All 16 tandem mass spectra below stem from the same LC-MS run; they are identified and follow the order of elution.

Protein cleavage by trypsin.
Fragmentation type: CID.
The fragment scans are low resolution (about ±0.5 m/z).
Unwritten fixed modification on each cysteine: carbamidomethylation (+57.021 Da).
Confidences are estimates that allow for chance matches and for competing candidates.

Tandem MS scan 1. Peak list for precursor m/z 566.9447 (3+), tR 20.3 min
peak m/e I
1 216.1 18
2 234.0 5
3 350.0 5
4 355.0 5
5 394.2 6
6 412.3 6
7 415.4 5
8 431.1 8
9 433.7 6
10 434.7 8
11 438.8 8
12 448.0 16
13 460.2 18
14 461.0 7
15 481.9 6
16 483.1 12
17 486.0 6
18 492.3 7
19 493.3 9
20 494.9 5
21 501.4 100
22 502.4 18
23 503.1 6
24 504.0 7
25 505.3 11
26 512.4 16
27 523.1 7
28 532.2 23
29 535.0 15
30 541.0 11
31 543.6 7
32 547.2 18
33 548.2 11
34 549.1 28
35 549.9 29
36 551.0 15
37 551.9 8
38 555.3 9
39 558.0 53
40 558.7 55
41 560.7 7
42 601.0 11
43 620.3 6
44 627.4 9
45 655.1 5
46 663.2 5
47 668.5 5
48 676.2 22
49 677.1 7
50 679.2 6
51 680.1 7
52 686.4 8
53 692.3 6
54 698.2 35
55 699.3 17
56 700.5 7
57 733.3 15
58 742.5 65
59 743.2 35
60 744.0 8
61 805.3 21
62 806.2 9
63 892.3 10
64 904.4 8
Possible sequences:
1. SKPGEAGAPVEESPESK (almost certain)
Interpreted peaks: y(2) (234.0), y(4) (460.2), y(5) (547.2), y(6) (676.2), y(7) (805.3), y(8) (904.4), y(9)++ (501.4), y(12)++ (601.0), y(15)++ (742.5), b(2) (216.1), b(8) (698.2), b(10)++ (448.0), b(11)++ (512.4), b(13)++ (620.3), b(15)++ or y(15)-H2O++ (733.3), y(4) 13C (461.0), y(6) 13C (677.1), b(8) 13C (699.3), y(7) 13C (806.2)

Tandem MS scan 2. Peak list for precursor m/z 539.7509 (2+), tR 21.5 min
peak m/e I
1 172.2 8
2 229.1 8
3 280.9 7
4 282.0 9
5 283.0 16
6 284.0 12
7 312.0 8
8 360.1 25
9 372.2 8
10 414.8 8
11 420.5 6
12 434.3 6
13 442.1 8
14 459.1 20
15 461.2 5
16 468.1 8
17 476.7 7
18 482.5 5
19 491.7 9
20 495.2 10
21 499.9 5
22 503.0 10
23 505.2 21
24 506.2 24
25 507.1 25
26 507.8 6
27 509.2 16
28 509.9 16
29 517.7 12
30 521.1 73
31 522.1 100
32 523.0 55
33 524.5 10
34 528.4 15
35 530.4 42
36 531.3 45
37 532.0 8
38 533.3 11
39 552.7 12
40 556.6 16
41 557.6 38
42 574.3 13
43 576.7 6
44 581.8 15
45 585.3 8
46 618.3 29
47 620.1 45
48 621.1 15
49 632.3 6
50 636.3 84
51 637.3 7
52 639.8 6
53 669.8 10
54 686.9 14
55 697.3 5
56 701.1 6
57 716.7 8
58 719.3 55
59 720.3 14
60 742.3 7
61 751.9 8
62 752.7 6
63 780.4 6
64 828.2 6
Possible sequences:
1. NGGMVDATTGR (almost certain)
Interpreted peaks: y(4) (434.3), y(5) (505.2), y(6) (620.1), y(7) (719.3), b(3) (229.1), b(4) (360.1), b(5) (459.1), b(6) (574.3), b(5)-NH3 (442.1), p-H2O++ (530.4), y(6) 13C (621.1), y(7) 13C (720.3)

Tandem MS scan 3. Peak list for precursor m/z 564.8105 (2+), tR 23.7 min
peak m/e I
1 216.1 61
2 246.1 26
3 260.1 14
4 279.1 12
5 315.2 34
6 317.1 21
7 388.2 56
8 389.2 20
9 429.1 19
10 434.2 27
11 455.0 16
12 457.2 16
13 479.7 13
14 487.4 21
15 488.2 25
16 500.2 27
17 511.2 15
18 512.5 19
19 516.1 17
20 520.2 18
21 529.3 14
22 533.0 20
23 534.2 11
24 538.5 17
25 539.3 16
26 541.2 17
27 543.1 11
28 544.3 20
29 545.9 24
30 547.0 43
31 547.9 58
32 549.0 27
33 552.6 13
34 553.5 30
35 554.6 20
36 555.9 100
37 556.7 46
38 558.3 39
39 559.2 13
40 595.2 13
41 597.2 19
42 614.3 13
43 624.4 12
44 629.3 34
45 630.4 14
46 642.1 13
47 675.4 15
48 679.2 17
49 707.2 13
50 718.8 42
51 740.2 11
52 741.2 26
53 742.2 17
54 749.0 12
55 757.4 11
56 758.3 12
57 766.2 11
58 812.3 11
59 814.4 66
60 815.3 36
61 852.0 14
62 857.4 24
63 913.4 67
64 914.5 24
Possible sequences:
1. SQVGQAAVAAAR (almost certain)
Interpreted peaks: y(2) (246.1), y(3) (317.1), y(4) (388.2), y(5) (487.4), y(6) (558.3), y(7) (629.3), y(8) (757.4), y(9) (814.4), y(10) (913.4), y(10)++ (457.2), b(2) (216.1), b(5) (500.2), b(9) (812.3), y(6)-NH3 (541.2), b(3) or y(7)++ (315.2), p-H2O++ (555.9), y(4) 13C (389.2), y(6) 13C (559.2), y(7) 13C (630.4), y(9) 13C (815.3), y(10) 13C (914.5)

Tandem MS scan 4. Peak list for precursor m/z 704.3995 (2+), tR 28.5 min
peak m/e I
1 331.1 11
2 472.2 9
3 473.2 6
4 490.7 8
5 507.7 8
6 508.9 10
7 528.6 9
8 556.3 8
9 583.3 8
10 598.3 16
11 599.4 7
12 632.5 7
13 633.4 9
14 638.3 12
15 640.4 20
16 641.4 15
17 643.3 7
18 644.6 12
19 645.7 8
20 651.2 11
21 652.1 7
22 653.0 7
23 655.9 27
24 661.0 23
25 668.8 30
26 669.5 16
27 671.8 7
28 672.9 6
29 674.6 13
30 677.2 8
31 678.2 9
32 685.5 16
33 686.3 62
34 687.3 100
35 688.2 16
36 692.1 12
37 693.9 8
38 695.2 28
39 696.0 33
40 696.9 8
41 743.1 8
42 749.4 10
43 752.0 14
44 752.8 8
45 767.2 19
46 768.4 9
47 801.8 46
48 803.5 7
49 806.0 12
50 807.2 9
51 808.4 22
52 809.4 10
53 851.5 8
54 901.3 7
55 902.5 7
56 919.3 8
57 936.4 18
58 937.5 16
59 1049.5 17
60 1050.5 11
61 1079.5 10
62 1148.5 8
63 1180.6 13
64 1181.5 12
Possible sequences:
1. KVMIQSTSSSVLK (almost certain)
Interpreted peaks: y(8) (808.4), y(9) (936.4), y(11) (1180.6), y(12)++ (640.4), b(4) (472.2), b(6) (687.3), b(11) (1148.5), b(5)-NH3 (583.3), a(3) (331.1), y(10) or b(10) (1049.5), b(6) 13C (688.2), y(8) 13C (809.4), y(11) 13C (1181.5)

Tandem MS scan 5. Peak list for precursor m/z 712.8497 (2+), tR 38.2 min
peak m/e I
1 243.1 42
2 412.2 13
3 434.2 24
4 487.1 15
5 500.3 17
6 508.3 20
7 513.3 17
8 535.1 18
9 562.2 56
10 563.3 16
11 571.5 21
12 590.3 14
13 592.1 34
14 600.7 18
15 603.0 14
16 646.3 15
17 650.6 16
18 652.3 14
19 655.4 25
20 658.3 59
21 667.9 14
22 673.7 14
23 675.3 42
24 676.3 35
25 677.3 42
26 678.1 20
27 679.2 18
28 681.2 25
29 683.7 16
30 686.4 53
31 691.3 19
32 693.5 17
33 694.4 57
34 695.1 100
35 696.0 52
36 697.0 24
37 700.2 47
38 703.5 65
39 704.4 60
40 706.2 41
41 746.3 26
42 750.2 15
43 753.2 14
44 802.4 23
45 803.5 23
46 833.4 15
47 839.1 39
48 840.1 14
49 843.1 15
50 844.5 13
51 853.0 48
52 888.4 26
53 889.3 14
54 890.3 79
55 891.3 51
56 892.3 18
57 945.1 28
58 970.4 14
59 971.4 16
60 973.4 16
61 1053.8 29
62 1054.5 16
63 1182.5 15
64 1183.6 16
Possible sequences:
1. LEEYGSAIQDATK (almost certain)
Interpreted peaks: y(4) (434.2), y(5) (562.2), y(6) (675.3), y(7) (746.3), y(8) (833.4), y(9) (890.3), y(11) (1182.5), b(2) (243.1), b(4) (535.1), b(5) (592.1), b(7) (750.2), b(9)-H2O (973.4), p-H2O++ (703.5), y(5) 13C (563.3), y(9) 13C (891.3)

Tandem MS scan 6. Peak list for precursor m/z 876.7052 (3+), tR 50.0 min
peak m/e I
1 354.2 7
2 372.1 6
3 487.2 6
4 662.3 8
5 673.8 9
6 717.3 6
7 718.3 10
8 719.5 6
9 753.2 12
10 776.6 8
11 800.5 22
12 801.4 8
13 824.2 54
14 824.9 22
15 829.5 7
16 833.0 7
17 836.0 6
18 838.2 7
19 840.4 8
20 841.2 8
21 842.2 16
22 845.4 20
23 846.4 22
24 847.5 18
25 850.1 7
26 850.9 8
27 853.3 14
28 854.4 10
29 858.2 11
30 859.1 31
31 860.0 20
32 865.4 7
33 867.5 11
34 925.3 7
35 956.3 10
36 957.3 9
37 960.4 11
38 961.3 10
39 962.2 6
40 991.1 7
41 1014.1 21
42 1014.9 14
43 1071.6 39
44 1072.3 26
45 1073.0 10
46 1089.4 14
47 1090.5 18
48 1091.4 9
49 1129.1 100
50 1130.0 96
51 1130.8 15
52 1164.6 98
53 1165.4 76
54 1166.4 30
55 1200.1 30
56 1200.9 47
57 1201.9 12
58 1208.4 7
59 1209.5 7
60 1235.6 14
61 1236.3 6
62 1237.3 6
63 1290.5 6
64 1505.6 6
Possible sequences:
1. ASAAADDDDDDIDLFGEETEEEKK (highly likely)
Interpreted peaks: y(5) (662.3), y(14)++ (841.2), y(16)++ (956.3), y(17)++ (1014.1), y(18)++ (1071.6), y(19)++ (1129.1), y(19)+++ (753.2), y(20)++ (1164.6), y(21)++ (1200.1), y(21)+++ (800.5), y(22)++ (1235.6), y(22)+++ (824.2), y(23)+++ (853.3), b(5) (372.1), b(6) (487.2), b(8) (717.3), b(13) (1290.5), y(10)-NH3 (1208.4), b(5)-H2O (354.2), y(10)-NH3 13C (1209.5)

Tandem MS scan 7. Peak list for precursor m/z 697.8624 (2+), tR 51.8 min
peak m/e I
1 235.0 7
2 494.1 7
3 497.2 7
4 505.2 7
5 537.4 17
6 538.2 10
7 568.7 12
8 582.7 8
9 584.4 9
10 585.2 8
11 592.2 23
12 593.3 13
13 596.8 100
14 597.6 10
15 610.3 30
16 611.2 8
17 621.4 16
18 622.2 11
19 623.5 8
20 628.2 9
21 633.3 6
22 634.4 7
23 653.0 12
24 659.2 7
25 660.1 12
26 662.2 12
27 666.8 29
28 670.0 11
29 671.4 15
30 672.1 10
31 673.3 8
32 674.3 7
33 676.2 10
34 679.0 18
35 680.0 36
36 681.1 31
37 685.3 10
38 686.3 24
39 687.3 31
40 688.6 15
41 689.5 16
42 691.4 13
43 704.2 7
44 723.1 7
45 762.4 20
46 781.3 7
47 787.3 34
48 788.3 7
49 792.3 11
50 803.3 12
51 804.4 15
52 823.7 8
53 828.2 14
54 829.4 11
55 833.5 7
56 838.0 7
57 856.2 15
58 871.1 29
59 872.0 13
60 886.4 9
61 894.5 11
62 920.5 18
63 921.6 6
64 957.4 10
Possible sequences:
1. LGADSFLVSTDAAK (highly likely)
Interpreted peaks: y(5) (505.2), y(6) (592.2), y(7) (691.4), y(8) (804.4), b(7) (704.2), b(8) (803.3), y(8)-NH3 (787.3), b(7)-H2O (686.3), y(8)-NH3 13C (788.3)

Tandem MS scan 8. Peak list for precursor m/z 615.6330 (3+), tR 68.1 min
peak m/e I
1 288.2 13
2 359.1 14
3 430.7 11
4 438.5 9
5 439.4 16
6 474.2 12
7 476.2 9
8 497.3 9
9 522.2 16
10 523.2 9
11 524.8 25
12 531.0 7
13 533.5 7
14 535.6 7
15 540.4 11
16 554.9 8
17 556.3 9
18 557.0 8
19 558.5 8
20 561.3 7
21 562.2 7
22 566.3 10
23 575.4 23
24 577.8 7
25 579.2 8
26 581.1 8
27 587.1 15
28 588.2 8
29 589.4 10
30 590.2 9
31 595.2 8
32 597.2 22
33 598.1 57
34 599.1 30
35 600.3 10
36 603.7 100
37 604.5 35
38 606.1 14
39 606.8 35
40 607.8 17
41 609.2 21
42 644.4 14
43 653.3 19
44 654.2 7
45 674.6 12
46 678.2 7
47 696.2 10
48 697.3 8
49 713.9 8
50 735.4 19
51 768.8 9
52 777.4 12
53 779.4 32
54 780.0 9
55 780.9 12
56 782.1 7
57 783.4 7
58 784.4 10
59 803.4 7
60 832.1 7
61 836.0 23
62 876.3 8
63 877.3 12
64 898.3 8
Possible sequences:
1. QYVWEAVADSSSYAIR (highly likely)
Interpreted peaks: y(2) (288.2), y(3) (359.1), y(4) (522.2), y(5) (609.2), y(6) (696.2), y(8) (898.3), b(7) (876.3), b(8)++ (474.2), b(10)++ (575.4), b(14)++ (779.4), b(15)++ (836.0), y(11)-H2O++ (561.3), y(14)++ or b(6) (777.4)

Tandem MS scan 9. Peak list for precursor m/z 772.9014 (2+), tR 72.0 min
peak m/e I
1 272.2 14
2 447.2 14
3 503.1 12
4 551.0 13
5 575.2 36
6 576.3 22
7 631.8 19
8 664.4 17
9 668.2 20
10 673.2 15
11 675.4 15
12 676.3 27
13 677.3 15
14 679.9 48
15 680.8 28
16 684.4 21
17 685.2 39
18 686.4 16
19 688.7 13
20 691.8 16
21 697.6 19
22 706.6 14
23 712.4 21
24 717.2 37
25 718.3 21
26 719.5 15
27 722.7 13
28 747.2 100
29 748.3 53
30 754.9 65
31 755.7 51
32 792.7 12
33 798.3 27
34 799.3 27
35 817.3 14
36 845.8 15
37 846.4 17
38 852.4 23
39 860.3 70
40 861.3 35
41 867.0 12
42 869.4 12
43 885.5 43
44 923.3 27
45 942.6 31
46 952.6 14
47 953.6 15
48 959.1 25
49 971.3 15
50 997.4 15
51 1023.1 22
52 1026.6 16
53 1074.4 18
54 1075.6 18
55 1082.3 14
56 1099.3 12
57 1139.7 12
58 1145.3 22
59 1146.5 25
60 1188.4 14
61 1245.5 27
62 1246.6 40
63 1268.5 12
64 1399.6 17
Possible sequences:
1. DALGNDVIATEWLK (almost certain)
Interpreted peaks: y(4) (575.2), y(5) (676.3), y(6) (747.2), y(7) (860.3), y(9) (1074.4), y(10) (1188.4), y(11) (1245.5), y(12)++ (679.9), b(7) (685.2), b(8) (798.3), b(9) (869.4), b(11) (1099.3), b(7)-NH3 (668.2), b(9)-NH3 (852.4), b(11)-NH3 (1082.3), b(12)-NH3 (1268.5), a(3) (272.2), y(5) 13C (677.3), b(7) 13C (686.4), y(6) 13C (748.3), y(7) 13C (861.3)

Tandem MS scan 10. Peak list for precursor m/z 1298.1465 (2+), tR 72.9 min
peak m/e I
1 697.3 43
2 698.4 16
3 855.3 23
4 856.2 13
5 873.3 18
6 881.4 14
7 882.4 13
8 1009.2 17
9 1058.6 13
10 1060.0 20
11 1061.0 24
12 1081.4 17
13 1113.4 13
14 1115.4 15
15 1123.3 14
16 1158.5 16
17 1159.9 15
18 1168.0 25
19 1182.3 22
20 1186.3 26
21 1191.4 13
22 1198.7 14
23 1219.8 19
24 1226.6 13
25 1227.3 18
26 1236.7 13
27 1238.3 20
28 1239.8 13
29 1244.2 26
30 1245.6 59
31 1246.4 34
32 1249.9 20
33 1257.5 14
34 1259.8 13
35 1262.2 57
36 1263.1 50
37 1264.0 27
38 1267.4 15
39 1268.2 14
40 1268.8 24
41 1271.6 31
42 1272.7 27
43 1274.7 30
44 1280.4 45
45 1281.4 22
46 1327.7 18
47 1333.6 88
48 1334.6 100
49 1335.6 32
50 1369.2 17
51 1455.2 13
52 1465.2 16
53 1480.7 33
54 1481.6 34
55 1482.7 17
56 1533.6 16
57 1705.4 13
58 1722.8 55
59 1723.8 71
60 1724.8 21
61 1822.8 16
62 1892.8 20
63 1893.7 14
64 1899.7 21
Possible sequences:
1. MTGADGGLAVNQFPLNQAISSYGVGK (highly likely)
Interpreted peaks: y(7) (697.3), y(9) (881.4), y(12) (1236.7), y(13) (1333.6), y(14) (1480.7), y(16) (1722.8), y(18) (1892.8), b(10) (873.3), b(12) (1115.4), b(10)-H2O (855.3), y(7) 13C (698.4), b(10)-H2O 13C (856.2), y(14) 13C (1481.6), y(16) 13C (1723.8), y(18) 13C (1893.7)

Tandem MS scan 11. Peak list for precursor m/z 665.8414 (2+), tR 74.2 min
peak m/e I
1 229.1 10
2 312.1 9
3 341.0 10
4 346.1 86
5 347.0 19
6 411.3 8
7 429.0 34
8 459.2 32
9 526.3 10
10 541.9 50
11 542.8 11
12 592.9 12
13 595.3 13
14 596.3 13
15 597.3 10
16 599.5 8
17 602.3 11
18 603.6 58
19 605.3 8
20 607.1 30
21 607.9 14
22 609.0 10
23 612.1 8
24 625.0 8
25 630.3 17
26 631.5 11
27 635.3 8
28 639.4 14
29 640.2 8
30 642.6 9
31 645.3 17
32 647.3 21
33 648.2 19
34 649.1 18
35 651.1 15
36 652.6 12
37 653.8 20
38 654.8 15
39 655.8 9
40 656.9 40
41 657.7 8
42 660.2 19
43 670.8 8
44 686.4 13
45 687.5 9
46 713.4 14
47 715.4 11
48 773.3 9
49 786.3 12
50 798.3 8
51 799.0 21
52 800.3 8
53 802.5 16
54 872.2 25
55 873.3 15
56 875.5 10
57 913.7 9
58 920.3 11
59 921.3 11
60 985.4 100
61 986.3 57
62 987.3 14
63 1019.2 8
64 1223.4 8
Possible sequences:
1. VVIVDCGELPMV (almost certain)
Interpreted peaks: y(3) (346.1), y(4) (459.2), y(6) (645.3), y(8) (920.3), y(9) (1019.2), b(3) (312.1), b(4) (411.3), b(5) (526.3), b(6) (686.4), b(8) (872.2), b(9) (985.4), p-H2O++ (656.9), b(8) 13C (873.3), b(9) 13C (986.3)

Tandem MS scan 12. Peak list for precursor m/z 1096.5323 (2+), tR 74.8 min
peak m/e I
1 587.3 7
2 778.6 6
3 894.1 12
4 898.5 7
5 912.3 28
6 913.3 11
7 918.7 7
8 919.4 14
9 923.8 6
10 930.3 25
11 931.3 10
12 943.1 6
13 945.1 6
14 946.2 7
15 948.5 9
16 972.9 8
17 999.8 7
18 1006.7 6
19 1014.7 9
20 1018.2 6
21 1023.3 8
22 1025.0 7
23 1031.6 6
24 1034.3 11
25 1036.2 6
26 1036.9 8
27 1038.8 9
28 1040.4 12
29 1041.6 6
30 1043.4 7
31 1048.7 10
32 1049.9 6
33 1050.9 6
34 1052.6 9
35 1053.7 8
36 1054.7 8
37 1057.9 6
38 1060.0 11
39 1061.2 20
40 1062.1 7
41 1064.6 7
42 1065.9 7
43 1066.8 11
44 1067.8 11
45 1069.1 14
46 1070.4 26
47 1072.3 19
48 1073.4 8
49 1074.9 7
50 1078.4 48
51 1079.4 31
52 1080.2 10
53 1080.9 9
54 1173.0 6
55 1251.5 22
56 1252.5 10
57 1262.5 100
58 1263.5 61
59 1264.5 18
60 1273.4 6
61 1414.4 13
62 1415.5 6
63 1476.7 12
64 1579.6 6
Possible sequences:
1. DSVATLEDVPFVDNDVTLDK (highly likely)
Interpreted peaks: y(8) (919.4), y(11) (1262.5), y(13) (1476.7), y(17)++ (946.2), b(6) (587.3), b(9) (930.3), b(9)-H2O (912.3), b(9)-H2O 13C (913.3), b(9) 13C (931.3), y(11) 13C (1263.5)

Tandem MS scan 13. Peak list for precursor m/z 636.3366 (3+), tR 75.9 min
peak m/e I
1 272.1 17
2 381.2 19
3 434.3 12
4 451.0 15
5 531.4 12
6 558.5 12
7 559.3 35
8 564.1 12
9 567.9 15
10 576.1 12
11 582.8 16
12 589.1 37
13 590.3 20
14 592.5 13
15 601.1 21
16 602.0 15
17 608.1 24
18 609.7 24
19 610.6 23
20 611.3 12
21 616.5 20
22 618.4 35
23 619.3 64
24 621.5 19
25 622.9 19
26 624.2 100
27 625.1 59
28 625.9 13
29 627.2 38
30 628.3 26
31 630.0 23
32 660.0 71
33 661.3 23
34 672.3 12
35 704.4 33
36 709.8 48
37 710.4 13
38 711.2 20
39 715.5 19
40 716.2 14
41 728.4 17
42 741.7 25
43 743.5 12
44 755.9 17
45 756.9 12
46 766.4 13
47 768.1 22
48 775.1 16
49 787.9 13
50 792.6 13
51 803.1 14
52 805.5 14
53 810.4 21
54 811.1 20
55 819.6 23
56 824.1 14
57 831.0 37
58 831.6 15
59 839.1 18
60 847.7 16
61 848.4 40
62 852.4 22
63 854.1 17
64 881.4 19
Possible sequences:
1. LVYEANPLSFIAEQAGGK (highly likely)
Interpreted peaks: y(6) (589.1), y(15)++ (766.4), b(10)++ (567.9), b(11)++ (624.2), b(12)++ (660.0), b(15)++ (824.1), b(16)++ (852.4), b(6)-H2O (672.3)

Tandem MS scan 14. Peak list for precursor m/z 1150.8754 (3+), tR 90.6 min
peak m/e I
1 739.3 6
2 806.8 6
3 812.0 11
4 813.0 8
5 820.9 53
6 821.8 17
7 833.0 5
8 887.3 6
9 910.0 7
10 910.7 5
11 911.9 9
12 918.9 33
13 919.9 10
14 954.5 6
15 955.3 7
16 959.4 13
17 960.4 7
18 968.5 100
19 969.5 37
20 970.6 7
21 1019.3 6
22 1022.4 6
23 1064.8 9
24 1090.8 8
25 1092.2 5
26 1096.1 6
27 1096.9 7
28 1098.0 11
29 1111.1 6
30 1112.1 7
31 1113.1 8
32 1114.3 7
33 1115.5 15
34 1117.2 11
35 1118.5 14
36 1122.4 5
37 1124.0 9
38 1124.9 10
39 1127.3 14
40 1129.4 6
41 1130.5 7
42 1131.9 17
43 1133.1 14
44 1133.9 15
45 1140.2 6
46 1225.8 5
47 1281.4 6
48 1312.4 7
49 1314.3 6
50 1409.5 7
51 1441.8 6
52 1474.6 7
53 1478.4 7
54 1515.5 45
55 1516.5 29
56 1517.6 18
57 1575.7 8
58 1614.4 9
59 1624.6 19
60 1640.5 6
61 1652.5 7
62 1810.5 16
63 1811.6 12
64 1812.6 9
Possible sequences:
1. LSGDDVGELHYQYYPVVPAEVVEQEMAEVGGA (highly likely)
Interpreted peaks: y(15) (1515.5), y(16) (1614.4), y(18) (1810.5), b(12) (1314.3), b(13)++ (739.3), b(14) (1640.5), b(14)++ (820.9), b(16)++ (918.9), b(17)++ (968.5), b(20)++ (1117.2), b(26)++ (1474.6), b(29)++ (1624.6), b(30)++ (1652.5), b(17)-H2O++ (959.4), y(15) 13C (1516.5), y(18) 13C (1811.6)

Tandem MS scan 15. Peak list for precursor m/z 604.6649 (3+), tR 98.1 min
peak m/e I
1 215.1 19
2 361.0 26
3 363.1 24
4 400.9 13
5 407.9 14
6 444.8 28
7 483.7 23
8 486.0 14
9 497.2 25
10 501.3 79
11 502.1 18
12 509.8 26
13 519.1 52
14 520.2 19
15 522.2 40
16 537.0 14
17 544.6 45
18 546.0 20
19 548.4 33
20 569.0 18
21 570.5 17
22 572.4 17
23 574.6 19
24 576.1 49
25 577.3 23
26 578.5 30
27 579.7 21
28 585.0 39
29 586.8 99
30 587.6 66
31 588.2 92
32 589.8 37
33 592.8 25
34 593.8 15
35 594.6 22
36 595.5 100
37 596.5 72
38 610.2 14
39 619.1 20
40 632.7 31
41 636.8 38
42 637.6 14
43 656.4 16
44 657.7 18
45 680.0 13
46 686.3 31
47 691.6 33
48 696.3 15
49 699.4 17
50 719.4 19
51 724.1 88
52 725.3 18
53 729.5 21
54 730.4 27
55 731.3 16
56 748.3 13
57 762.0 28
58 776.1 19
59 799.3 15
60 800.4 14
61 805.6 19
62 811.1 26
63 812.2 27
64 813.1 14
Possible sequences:
1. TIGGLIVAYLDSSFLDK (highly likely)
Interpreted peaks: y(4) (522.2), y(6) (696.3), y(9)++ (544.6), y(12)++ (686.3), b(2) (215.1), b(8) (725.3), b(9)++ (444.8), b(10)++ (501.3), b(14)++ (719.4), b(15)++ (776.1), b(13)-H2O++ (636.8)

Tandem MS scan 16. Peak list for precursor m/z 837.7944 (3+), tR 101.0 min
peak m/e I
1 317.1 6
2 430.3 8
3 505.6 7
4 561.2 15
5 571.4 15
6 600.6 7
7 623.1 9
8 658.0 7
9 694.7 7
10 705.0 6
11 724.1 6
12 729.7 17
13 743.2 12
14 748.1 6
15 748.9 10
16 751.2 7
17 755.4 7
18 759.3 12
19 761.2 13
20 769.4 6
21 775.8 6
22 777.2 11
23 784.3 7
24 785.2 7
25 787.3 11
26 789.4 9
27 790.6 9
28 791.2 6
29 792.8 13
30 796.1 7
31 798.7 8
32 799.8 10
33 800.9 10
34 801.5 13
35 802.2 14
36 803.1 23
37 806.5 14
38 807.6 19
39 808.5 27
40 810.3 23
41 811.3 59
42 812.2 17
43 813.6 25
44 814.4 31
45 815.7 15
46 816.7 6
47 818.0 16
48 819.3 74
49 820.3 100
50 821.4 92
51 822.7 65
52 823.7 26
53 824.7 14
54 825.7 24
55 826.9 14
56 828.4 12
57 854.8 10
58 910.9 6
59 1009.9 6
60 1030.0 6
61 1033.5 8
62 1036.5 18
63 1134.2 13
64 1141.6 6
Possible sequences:
1. ASIGPETTALIMGAGPIGLVTMLAAR (highly likely)
Interpreted peaks: y(3) (317.1), y(4) (430.3), y(5) (561.2), y(7) (761.2), y(11) (1141.6), y(11)++ (571.4), y(15)++ (729.7), b(9) (828.4), b(17)++ (791.2), b(18)++ (819.3), b(11)-H2O (1036.5)